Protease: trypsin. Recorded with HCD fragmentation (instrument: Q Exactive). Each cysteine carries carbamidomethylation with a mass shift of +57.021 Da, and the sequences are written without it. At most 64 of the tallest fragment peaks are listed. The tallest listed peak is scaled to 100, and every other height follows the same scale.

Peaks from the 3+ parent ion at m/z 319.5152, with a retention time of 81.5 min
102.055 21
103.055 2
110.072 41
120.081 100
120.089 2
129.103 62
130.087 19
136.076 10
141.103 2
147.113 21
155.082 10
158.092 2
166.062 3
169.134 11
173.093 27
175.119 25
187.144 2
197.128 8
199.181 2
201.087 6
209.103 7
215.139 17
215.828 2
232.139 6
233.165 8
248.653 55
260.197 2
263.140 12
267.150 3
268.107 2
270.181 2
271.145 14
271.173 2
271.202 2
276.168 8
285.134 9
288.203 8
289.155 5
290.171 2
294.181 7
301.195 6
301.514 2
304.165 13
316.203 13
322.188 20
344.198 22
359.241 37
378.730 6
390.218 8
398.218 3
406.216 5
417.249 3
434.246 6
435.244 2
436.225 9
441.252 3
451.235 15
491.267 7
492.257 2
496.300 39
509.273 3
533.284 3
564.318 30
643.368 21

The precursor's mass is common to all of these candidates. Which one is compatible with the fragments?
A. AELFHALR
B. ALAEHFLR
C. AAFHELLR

Answer: A
Ion matches (b and y): 9 for A, 2 for B and 2 for C.

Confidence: 99%
Interpreted peaks:
mz,ion
175.12,y1+
288.20,y2+
359.24,y3+
496.30,y4+
248.65,y4++
643.37,y5+
322.19,y5++
378.73,y6++
201.09,b2+
158.09,y1-NH3+
434.25,y7-H2O++
173.09,a2+
209.10,int. HA
285.13,int. FH
398.22,int. LFH
102.06,imm. E
110.07,imm. H
120.08,imm. F